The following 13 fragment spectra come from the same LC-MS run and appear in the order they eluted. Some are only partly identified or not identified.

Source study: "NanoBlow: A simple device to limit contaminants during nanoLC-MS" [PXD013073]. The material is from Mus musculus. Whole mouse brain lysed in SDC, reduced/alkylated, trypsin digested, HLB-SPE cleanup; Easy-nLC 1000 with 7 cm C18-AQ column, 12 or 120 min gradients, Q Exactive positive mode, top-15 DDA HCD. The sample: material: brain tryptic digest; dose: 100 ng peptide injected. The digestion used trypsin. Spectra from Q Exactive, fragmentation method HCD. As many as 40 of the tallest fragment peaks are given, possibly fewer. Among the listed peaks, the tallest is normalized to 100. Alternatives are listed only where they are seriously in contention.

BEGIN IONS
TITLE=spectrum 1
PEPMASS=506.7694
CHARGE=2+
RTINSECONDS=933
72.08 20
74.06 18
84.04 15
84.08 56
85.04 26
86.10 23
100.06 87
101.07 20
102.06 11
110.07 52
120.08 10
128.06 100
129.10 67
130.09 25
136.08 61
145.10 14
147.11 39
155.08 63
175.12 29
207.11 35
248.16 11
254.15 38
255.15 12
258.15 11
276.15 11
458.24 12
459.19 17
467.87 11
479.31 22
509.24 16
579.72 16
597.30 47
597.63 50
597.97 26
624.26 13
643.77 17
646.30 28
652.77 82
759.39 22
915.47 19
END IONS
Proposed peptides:
1. PGVLHC(+57.02)TTK (high)
Elemental formula: C43H73N13O13S; Mass error: +7.0 ppm; Matched intensity: 41%; Protein's organism: Mus musculus
Assignments: y1-H2O (129.10); b2 (155.08); imm(K-NH3) (84.08); imm(H) (110.07); y1 (147.11); b3 (254.15); y5 (646.30); y1-NH3 (130.09); imm(L/I) (86.10); y6 (759.39); imm(V) (72.08); y8 (915.47); imm(T) (74.06); y4 (509.24); y8++ (458.24); y2 (248.16)

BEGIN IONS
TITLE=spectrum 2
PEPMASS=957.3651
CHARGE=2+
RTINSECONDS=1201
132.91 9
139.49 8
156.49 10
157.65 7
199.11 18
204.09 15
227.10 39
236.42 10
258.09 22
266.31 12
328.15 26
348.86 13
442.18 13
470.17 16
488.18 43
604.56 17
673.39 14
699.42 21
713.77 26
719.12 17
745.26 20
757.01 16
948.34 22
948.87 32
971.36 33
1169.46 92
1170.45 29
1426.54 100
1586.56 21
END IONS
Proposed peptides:
1. PETC(+57.02)PC(+57.02)PTGGSC(+57.02)TC(+57.02)SDK (fairly high)
Elemental formula: C72H116N22O31S4; Mass error: +5.1 ppm; Matched intensity: 66%; Protein's organism: Mus musculus
Assignments: y13 (1426.54); y11 (1169.46); b4 (488.18); b2 (227.10); y9 (971.36); b3 (328.15); y13++ (713.77); internal C(+57.02)P (258.09); precursor-H2O++ (948.34); y14 (1586.56); b6 (745.26); a2 (199.11); b4-H2O (470.17)

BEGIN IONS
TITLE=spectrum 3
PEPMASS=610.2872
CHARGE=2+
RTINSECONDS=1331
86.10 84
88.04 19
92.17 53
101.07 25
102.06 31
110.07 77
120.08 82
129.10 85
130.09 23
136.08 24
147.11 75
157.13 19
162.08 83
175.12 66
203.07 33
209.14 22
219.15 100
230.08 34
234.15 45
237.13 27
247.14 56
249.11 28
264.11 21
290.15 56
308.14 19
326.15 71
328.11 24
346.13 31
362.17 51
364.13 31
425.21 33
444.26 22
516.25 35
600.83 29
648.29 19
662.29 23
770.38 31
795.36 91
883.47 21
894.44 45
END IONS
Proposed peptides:
1. STHVFTAADDR (high)
Elemental formula: C51H78N16O19; Mass error: -2.5 ppm; Matched intensity: 35%; Protein's organism: Mus musculus
Assignments: y7 (795.36); imm(F) (120.08); imm(H) (110.07); b3 (326.15); y1 (175.12); y2 (290.15); y8 (894.44); y9++ (516.25); b4 (425.21); b3-H2O (308.14); y6 (648.29); imm(D) (88.04)

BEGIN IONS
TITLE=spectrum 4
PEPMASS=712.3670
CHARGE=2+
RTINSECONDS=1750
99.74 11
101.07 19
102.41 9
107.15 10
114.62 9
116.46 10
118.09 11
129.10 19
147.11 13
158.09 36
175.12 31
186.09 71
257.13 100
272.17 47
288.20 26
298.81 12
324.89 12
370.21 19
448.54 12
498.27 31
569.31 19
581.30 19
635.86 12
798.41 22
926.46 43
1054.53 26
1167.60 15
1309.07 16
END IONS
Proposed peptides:
1. (+57.02)-GAALQQTQAPEPR (medium)
Assignments: b3 (257.13); b2 (186.09); y2 (272.17); a2 (158.09); y1 (175.12); b5 (498.27); y9 (1054.53); y7 (798.41); y5 (569.31); b4 (370.21); imm(Q) (101.07); y10 (1167.60)

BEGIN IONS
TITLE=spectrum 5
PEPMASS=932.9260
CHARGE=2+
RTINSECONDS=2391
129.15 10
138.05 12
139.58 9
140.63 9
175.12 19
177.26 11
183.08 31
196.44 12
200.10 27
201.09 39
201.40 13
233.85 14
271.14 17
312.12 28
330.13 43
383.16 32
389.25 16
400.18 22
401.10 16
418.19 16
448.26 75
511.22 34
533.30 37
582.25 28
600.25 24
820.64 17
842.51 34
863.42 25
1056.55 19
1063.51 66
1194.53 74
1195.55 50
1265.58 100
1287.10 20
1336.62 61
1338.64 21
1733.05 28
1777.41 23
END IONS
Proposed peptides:
1. EAEAQAAMEANSEGSLTR (high)
Elemental formula: C73H121N23O32S; Mass error: +5.7 ppm; Matched intensity: 64%; Protein's organism: Mus musculus
Assignments: y12 (1265.58); y11 (1194.53); y10 (1063.51); y13 (1336.62); b3 (330.13); b2 (201.09); y5 (533.30); b5-H2O (511.22); b4-H2O (383.16); b2-H2O (183.08); b3-H2O (312.12); b6-H2O (582.25); internal AQ (200.10); y8 (863.42); b6 (600.25); internal AEAQ (400.18); y1 (175.12); internal AQA (271.14); y3 (389.25)

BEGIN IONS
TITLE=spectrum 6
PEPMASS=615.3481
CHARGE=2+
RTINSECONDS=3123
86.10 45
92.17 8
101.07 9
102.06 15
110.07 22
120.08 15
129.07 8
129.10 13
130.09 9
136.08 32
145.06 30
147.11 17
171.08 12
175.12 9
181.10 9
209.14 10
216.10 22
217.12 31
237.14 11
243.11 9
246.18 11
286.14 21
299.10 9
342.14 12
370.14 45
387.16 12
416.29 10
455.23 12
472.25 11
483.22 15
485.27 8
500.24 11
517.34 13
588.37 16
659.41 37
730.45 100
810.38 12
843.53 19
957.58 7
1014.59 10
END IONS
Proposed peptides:
1. SGAGNIAAATGLVK (high)
Elemental formula: C52H92N16O18; Mass error: +3.3 ppm; Matched intensity: 63%; Protein's organism: Mus musculus
Assignments: y8 (730.45); b5-NH3 (370.14); imm(L/I) (86.10); y7 (659.41); b2 (145.06); b3 (216.10); y9 (843.53); y1 (147.11); y6 (588.37); b6-NH3 (483.22); y1-H2O (129.10); y5 (517.34); b5 (387.16); y2 (246.18); y4 (416.29); y11 (1014.59); internal GA-CO (101.07); internal AGN (243.11); y1-NH3 (130.09); internal GA (129.07); y10 (957.58)

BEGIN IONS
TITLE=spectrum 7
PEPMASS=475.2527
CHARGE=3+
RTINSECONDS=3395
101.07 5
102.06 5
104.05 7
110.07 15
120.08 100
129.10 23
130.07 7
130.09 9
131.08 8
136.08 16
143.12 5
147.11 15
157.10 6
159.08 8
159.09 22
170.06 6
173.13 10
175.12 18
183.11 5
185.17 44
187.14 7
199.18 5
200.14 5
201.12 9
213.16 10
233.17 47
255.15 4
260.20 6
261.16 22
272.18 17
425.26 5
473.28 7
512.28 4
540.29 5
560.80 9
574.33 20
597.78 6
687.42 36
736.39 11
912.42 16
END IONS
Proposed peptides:
1. LVWINEEDHLR (medium)
Assignments: a2 (185.17); imm(W) (159.09); y1 (175.12); y7 (912.42); imm(H) (110.07); b2 (213.16); y9-NH3++ (597.78); imm(E) (102.06); y3 (425.26); y4 (540.29)

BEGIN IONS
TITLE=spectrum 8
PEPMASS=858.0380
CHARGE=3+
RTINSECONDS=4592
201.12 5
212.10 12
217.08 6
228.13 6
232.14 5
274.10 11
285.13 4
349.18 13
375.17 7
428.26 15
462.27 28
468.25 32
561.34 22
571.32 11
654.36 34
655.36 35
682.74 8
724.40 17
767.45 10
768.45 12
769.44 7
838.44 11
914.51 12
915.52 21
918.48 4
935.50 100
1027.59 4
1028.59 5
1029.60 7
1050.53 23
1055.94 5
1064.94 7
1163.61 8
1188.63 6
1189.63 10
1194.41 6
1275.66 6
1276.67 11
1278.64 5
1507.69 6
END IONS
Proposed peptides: none found

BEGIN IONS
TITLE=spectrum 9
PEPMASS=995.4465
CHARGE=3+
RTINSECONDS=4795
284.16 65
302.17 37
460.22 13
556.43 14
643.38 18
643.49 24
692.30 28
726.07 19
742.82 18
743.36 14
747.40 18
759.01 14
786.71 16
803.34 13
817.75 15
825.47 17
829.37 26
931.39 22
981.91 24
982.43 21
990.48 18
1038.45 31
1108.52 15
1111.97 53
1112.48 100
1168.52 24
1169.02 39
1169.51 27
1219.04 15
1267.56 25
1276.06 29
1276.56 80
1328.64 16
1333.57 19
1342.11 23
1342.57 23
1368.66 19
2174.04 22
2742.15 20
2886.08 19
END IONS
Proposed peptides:
1. STLMN(+0.98)TLFNTTFETEEASHHEEC(+57.02)VR (very low)
Assignments: y18++ isotope (1112.48); y21++ (1276.56); b3-H2O (284.16); y18++ (1111.97); y19++ isotope (1169.02); b3 (302.17); y17++ (1038.45); b22++ (1276.06); y5 (692.30); y6 (829.37); b22-NH3++ (1267.56); y19++ (1168.52); y22-NH3++ (1333.57); y20++ (1219.04)

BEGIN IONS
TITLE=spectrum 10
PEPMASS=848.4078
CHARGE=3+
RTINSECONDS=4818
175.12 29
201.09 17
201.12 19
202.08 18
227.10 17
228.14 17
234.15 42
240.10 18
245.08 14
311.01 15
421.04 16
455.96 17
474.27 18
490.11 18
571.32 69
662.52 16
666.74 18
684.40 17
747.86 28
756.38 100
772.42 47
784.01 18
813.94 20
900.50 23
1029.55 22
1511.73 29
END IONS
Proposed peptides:
1. AC(+57.02)DELTDILPEQEQQGLQEAVR with an M+1 precursor (low)
Assignments: y13++ (756.38); y7 (772.42); y1 (175.12); y13 (1511.73); y13-NH3++ (747.86); y8 (900.50); y4 (474.27); internal EA (201.09); internal PE (227.10); internal DE (245.08)

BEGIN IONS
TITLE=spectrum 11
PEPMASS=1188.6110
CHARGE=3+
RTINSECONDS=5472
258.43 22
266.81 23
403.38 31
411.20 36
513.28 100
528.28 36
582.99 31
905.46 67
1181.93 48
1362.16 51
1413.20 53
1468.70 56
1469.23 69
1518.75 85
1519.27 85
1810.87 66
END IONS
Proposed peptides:
1. TAGAQVVLTDQ(+0.98)ELQLWPSDLDKPSASEGLPPGSR (very low)
2. TAGAQVVLTDQELQ(+0.98)LWPSDLDKPSASEGLPPGSR (very low)
Assignments, taking the likeliest candidate: y5 (513.28); y28++ (1518.75); y27++ (1469.23); y18++ (905.46); y25++ (1362.16); b5-H2O (411.20); b6 (528.28)

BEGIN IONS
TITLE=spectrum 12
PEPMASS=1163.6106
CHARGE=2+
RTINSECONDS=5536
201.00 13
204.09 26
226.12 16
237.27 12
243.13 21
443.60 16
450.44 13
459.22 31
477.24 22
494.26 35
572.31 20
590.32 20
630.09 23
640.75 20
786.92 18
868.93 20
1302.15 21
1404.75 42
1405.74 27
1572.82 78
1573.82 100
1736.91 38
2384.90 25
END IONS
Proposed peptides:
1. LEPHIYAVADVAYHAMLQRK with an M+1 precursor (low)
2. LEPHIYAVADVAYHAMLQ(+0.98)RK (very low)
Assignments, taking the likeliest candidate: y14 isotope (1573.82); y14 (1572.82); b4 (477.24); b2 (243.13); b5-H2O (572.31); b5 (590.32); y14++ (786.92)

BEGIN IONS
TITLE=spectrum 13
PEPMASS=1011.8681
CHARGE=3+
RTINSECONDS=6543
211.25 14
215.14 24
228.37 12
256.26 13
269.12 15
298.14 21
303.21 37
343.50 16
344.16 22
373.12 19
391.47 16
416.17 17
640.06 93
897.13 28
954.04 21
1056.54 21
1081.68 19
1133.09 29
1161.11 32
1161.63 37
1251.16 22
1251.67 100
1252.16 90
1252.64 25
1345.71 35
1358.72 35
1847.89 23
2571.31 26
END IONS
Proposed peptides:
1. AGGSAPEAAGSAEAPLQYSLLLQ(+0.98)YLVGDKR (very low)
2. AGGSAPEAAGSAEAPLQ(+0.98)YSLLLQYLVGDKR (very low)
Assignments, taking the likeliest candidate: y2 (303.21); y21++ (1161.63); y25++ (1345.71); y20++ (1133.09); b5 (344.16); internal APE (298.14); y16++ (954.04)